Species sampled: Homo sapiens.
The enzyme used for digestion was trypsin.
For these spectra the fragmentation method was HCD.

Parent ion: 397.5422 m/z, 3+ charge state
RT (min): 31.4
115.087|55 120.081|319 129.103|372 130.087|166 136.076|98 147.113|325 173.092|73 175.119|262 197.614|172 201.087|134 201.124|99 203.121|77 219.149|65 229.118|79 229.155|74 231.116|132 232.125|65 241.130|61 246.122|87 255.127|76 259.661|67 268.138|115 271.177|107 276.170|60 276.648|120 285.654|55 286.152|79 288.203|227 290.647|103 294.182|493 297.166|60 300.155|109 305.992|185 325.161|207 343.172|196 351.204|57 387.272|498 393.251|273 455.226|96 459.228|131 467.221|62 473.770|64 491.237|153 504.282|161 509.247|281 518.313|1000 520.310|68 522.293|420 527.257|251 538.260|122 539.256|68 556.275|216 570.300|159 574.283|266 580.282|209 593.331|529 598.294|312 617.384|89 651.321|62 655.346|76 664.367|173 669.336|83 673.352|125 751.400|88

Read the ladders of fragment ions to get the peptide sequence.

The precursor, m/z 397.5422 with charge state 3+, has neutral mass 1189.605 Da.

The y ions, taken from the C-terminus, build up from water plus a proton (19.018):
y1 147.113: +128.095 = K
y2 294.182: +147.069 = F
y3 393.251: +99.069 = V
y4 522.293: +129.042 = E
y5 593.331: +71.038 = A
y6 664.367: +71.036 = A
y7 751.400: +87.033 = S
The whole peptide (MH+) lies 439.21 above the last y ion, matching an open gap

Start at 1.007 (a proton) and follow the b series from the N-terminus:
b2 286.152: +285.145 = a gap that may be E + R, or V + W (this step gives no order)
b3 343.172: +57.020 = G
b5 527.257: +184.085 = a gap that may be P + S (this step gives no order)
b6 598.294: +71.037 = A
b7 669.336: +71.042 = A

From b 343.172, y 751.400 and the neutral mass: 97.05 = P

Combined: {285.145}GPSAAEVFK. These steps give only the mass of each gap.

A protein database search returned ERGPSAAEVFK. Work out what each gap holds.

Gap 285.145 -> ER (285.144)
The whole peptide comes to 1189.609 Da, against 1189.605 measured.

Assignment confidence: secure, 99%
Fragment ions: imm. F 120.081, y1-H2O+ 129.103, y1-NH3+ 130.087, y1+ 147.113, internal-AE-CO 173.092, internal-AE 201.087, internal-EV-CO 201.124, internal-EV 229.118, b5-H2O++ 255.127, b2-H2O+ 268.138, y2-H2O+ 276.170, b2+ 286.152, b6-H2O++ 290.647, y2+ 294.182, y5++ 297.166, internal-AEV 300.155, b3-H2O+ 325.161, b3+ 343.172, y3+ 393.251, y4-H2O+ 504.282, b5-H2O+ 509.247, y4+ 522.293, b5+ 527.257, a6+ 570.300, b6-H2O+ 580.282, y5+ 593.331, b6+ 598.294, b7-H2O+ 651.321, y6+ 664.367, b7+ 669.336, y7+ 751.400